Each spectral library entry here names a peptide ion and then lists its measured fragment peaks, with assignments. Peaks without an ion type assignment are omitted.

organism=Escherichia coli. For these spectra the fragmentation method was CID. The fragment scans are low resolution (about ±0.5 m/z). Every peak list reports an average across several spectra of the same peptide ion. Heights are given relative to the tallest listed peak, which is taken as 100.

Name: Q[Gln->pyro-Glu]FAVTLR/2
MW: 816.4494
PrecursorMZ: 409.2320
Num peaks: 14
175.10 11 y1
288.20 7 y2
330.20 10 b3
372.30 3 y3-17
389.30 3 y3
429.20 100 b4
430.40 4 b4 13C
470.30 3 y4-18
488.30 4 y4
512.30 3 b5-18
530.20 11 b5
531.20 1 b5 13C
625.40 4 b6-18
643.40 3 b6
How sure: 99%

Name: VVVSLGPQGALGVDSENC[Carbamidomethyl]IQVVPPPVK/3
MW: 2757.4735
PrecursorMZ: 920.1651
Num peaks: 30
440.20 6 y4
480.20 3 b5-18
498.30 5 b5
519.30 8 y5-18
520.40 2 y5-18 13C
537.30 100 y5
538.30 20 y5 13C
555.20 1 b6
636.30 19 y6
637.40 5 y6 13C
735.40 5 y7
736.50 2 y7 13C
863.40 6 y8
864.40 3 y8 13C
891.80 4 b18^2+
908.50 2 b10
976.50 2 y9
1012.50 10 b20^2+
1021.40 9 b11
1022.30 4 b11 13C
1045.40 10 y20-17^2+ or y20-18^2+
1062.10 93 b21^2+
1078.40 3 b12
1079.50 2 b12 13C
1102.80 32 y21^2+
1111.70 76 b22^2+
1131.00 33 y22^2+
1187.60 4 y23^2+
1231.20 9 y24^2+
1292.50 3 b14
How sure: 99%

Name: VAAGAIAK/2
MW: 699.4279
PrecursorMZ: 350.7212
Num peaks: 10
143.20 9 a2
171.10 23 b2
242.10 3 b3
341.60 4 precursor-18^2+
459.30 9 y5
460.30 1 y5 13C
530.20 100 y6
531.30 16 y6 13C
601.30 20 y7
602.40 4 y7 13C
How sure: 99%

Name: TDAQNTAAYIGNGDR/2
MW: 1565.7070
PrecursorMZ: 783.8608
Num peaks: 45
347.30 5 y3
398.20 2 b4-18
416.30 5 b4
461.30 11 y4
462.30 3 y4 13C
500.30 2 y5-18
512.20 2 b5-18
513.20 3 b5-17
518.20 100 y5
519.30 19 y5 13C
530.20 5 b5
613.30 9 y6-18 or b6-18
614.30 10 y6-17 or b6-17
631.40 78 y6
632.30 21 y6 13C
640.30 7 y12^2+
676.00 14 y13^2+
684.30 14 b7-18
685.30 15 b7-17
686.30 4 b7-17 13C
702.20 11 b7
755.30 21 b8-18
756.30 23 b8-17
757.40 11 b8-17 13C
773.30 11 b8
794.40 56 y7
795.40 19 y7 13C
865.40 57 y8
866.40 23 y8 13C
918.40 15 b9-18 or y9-18
936.40 60 y9
937.40 25 y9 13C
1019.50 2 y10-18
1031.40 17 b10-18
1032.40 21 b10-17
1033.40 7 b10-17 13C
1037.50 18 y10
1038.40 9 y10 13C
1049.30 33 b10
1050.30 14 b10 13C
1088.40 3 b11-18
1133.50 5 y11-18
1151.50 18 y11
1152.50 9 y11 13C
1279.50 2 y12
How sure: 99%

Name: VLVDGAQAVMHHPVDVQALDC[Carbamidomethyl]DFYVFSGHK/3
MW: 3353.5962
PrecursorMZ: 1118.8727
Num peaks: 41
557.50 7 y5-18
575.10 21 y5
674.50 11 y6
736.40 9 b8-18
785.50 55 b15^2+
835.30 35 b16^2+
837.50 15 y7
899.10 47 b17^2+
925.60 22 b18-18^2+
934.60 92 b18^2+
984.80 33 y8 or b10
990.90 34 b19^2+
1005.70 8 b27^3+
1015.50 13 y27^3+
1048.30 31 y28^3+ or b20^2+
1086.00 10 y29^3+
1177.30 12 b22-18^2+ or y20-18^2+
1186.10 30 y20^2+ or b22^2+
1241.50 16 y10-18 or b12-17
1258.50 48 b12
1259.60 100 y10
1260.50 57 y10 13C
1301.20 35 y22^2+
1336.90 38 y23^2+
1341.20 24 b24^2+
1357.50 17 y11-17
1374.40 49 y11
1375.50 43 y11 13C
1391.10 26 b25^2+
1454.80 12 b14
1465.00 35 y26^2+
1487.50 34 y12
1498.90 14 b27-18^2+
1522.60 34 y27^2+
1527.50 17 b28-18^2+
1558.80 34 y13
1559.70 37 y13 13C
1569.70 9 b15
1686.70 6 y14
1785.80 10 y15
1900.70 18 y16
How sure: 99%

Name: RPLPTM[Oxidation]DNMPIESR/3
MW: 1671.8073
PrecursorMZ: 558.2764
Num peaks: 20
254.20 4 b2
262.20 7 y2
301.40 21 y5^2+
367.40 9 b3
368.50 2 b3 13C
391.20 10 y3
392.40 3 y3 13C
471.40 23 b8^2+
481.20 2 y8^2+
504.40 12 y4
527.80 24 b9-18^2+
565.30 4 b5
601.30 100 y5
602.30 25 y5 13C
654.00 7 y11^2+
706.40 14 b12^2+
710.30 8 y12^2+
732.30 6 y6
941.60 5 b8
942.50 3 b8 13C
How sure: 85%
Alternative assignments: RPLPTMDNM[Oxidation]PIESR [10%]